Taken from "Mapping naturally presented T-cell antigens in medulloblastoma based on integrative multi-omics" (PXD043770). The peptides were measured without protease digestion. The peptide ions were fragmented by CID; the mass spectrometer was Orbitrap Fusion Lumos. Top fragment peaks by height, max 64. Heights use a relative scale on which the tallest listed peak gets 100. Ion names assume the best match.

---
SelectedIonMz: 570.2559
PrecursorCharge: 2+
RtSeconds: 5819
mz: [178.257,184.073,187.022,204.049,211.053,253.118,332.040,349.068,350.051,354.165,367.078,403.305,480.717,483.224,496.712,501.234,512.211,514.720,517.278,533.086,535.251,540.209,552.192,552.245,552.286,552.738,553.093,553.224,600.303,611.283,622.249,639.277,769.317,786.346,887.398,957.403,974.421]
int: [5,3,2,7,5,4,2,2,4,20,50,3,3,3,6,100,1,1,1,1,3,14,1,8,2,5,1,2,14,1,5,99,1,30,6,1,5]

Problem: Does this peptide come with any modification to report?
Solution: No, none to report.

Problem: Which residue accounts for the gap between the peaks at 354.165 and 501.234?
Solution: Here the gap is 147.069, a match for phenylalanine (F) with its residue mass of 147.068.

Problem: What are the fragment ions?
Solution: y(4) at 501.23, b(5) at 639.28, b(6) at 786.35, y(3) at 354.17, y(5) at 600.30, b(4) at 540.21, b(7) at 887.40, b(8) at 974.42, b(5)-NH3 at 622.25, y(2) at 253.12, y(4)-H2O at 483.22, a(4) at 512.21, b(8)-NH3 at 957.40, a(5) at 611.28, b(6)-NH3 at 769.32

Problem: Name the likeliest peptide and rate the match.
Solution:
1) DYNFVFTSF (firm)

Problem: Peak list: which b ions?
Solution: b4, b5, b6, b7 and b8.

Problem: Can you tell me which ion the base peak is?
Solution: What appears at m/z 501.234 is y(4), namely the last 4 residues (FTSF), charge 1+.